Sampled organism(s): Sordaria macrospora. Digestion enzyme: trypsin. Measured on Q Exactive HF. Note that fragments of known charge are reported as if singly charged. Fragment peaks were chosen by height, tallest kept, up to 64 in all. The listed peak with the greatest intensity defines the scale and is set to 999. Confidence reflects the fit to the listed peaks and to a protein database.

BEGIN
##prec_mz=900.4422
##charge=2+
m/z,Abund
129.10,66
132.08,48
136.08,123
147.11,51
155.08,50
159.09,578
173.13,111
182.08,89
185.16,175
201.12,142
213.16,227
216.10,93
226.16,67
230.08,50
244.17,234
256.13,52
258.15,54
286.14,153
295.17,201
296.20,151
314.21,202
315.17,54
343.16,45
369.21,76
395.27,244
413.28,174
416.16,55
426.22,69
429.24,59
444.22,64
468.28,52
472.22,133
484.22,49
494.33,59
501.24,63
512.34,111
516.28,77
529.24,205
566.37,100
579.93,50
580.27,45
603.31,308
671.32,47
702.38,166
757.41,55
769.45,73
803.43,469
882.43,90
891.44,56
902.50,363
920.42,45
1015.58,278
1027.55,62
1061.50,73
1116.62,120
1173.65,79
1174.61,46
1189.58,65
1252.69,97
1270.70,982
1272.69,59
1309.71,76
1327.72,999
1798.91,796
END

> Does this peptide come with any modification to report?
Yes. Reportable: oxidation on M9.

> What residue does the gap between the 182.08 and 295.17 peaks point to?
The gap equals 113.09 and corresponds to leucine or isoleucine (L/I), which has a residue mass of 113.08.

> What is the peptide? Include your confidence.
{"IVTVVEQTM(+15.99)DGTSGALY": 0.99}

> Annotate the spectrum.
{"immonium Y": 136.08, "y1": 182.08, "a2": 185.16, "b2": 213.16, "y2": 295.17, "b3-H2O": 296.20, "b3": 314.21, "b4-H2O": 395.27, "b4": 413.28, "b5-H2O": 494.33, "b5": 512.34, "b7": 769.45, "p-H2O²⁺": 891.44, "b11": 1189.58}

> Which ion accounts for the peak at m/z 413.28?
m/z: 413.28 | Ion: b4 | Description: the first 4 residues (IVTV), charge 1+